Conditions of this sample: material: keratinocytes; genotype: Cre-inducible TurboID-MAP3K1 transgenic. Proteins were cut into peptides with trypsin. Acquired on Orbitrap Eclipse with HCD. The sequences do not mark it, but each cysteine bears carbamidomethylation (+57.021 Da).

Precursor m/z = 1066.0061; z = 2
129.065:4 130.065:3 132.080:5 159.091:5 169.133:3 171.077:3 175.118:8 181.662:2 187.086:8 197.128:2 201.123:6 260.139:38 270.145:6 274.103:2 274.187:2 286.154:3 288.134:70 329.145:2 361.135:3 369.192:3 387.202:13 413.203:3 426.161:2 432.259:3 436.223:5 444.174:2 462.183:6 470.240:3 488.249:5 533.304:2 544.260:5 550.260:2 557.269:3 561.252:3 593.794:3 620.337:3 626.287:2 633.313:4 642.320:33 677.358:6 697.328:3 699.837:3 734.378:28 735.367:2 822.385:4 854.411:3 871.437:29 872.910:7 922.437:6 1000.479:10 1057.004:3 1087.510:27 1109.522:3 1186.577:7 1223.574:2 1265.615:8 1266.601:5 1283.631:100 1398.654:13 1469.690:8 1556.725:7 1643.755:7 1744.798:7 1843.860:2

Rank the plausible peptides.
TWVTSSADPVSEHGGSTSAVR
Estimated confidence: confident

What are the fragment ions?
159.09 immonium W, 169.13 int. PV-CO, 175.12 y1, 197.13 int. PV, 201.12 int. VT, 260.14 a2, 274.10 int. SAD, 274.19 y2, 286.15 int. WV, 288.13 b2, 361.14 int. SSAD, 369.19 b3-H2O, 387.20 b3, 413.20 int. PVSE, 432.26 y4, 470.24 b4-H2O, 488.25 b4, 533.30 y5, 544.26 y11^2, 550.26 int. PVSEH, 557.27 b5-H2O, 593.79 y12^2, 620.34 y6, 633.31 y13-H2O^2, 642.32 y13^2, 677.36 y7, 699.84 y14^2, 734.38 y8, 822.39 y17^2, 854.41 y9-NH3, 871.44 y9, 872.91 y18^2, 922.44 y19^2, 1000.48 y10, 1057.00 parent-H2O^2, 1087.51 y11, 1186.58 y12, 1265.62 y13-H2O, 1266.60 y13-NH3, 1283.63 y13, 1398.65 y14, 1469.69 y15, 1556.73 y16, 1643.76 y17, 1744.80 y18, 1843.86 y19

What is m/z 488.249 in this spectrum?
The identity of the m/z 488.249 peak is b4: the first 4 residues (TWVT), charge 1+.

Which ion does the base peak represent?
m/z 1283.631 is labelled y13, which refers to the last 13 residues (PVSEHGGSTSAVR), charge 1+.

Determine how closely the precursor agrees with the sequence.
The m/z calculates to 1066.0062, so the error is -0.1 ppm.